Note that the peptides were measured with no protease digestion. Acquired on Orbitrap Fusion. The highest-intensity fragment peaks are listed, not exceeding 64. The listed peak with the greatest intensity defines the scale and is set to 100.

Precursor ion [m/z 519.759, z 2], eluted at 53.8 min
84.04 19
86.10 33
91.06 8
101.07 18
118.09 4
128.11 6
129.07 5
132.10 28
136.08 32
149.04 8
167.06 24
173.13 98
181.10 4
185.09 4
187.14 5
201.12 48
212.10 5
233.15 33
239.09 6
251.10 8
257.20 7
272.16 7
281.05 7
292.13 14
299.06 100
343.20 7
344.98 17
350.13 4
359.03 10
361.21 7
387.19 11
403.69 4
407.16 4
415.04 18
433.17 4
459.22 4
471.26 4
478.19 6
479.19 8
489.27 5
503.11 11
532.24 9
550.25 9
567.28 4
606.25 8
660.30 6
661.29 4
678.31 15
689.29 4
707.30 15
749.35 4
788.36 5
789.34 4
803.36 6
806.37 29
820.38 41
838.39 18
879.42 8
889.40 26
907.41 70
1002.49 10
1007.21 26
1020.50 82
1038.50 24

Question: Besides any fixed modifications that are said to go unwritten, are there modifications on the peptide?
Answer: None.

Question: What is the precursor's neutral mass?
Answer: Mass (neutral) 1037.503 Da, computed as (m/z − 1.00728) × 2.

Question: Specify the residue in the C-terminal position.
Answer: Leucine or isoleucine, symbol L/I.

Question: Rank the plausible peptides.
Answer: TVADYQQTI (firm, 99%)

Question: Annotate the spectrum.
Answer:
imm(Q-NH3) 84.04
imm(L/I) 86.10
imm(Q) 101.07
y1 132.10
imm(Y) 136.08
a2 173.13
b2 201.12
y2 233.15
b3 272.16
internal YQ 292.13
y3-H2O 343.20
internal ADY 350.13
y3 361.21
b4 387.19
internal DYQ 407.16
y4-H2O 471.26
internal ADYQ 478.19
y4 489.27
b5-H2O 532.24
b5 550.25
b6-H2O 660.30
b6 678.31
y6-H2O 749.35
b7-H2O 788.36
b7-NH3 789.34
b7 806.37
y7-H2O 820.38
y7 838.39
a8 879.42
b8-H2O 889.40
b8 907.41